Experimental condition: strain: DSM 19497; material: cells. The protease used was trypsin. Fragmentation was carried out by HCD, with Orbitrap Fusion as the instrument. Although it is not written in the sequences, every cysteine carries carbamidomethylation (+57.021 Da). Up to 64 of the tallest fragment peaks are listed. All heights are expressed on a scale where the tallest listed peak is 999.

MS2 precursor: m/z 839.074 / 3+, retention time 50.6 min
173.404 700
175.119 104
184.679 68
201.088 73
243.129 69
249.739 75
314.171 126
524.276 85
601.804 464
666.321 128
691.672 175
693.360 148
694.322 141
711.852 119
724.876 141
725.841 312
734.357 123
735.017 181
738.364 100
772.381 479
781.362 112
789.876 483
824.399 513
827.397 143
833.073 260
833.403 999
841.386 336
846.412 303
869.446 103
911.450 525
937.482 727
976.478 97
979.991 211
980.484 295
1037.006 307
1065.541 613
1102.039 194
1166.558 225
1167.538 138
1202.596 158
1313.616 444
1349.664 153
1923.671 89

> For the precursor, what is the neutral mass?
Multiplying (m/z − 1.00728) by 3 gives a neutral mass of 2514.200 Da.

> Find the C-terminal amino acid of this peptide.
R, arginine.

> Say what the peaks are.
- 175.119: y_1 +R
- 693.360: y_5
- 824.399: y_6 +M
- 937.482: y_7 +L
- 1065.541: y_8 +Q
- 1202.596: y_9 +H
- 601.804: y_9^2
- 1349.664: y_10 +F
- 724.876: y_11^2 +V
- 911.450: y_14^2 +FPE
- 979.991: y_15^2 +H
- 1037.006: y_16^2 +N
- 772.381: y_18^3 +LE
- 201.088: b_2 +AE
- 314.171: b_3 +L
- 694.322: b_6 +ENH
- 841.386: b_7 +F
- 1166.558: b_10 +PEV
- 1313.616: b_11 +F
- 725.841: b_12^2 +H
- 789.876: b_13^2 +Q
- 846.412: b_14^2 +L
- 524.276: y_8-H2O^2
- 666.321: y_10-H2O^2
- 781.362: b_13-NH3^2
- 833.073: precursor-H2O^3
- 833.403: precursor-NH3^3
- 980.484: y_15^2 iso1

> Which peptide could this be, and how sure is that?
{"AELENHFPEVFHQLMEIFER": "very strong"}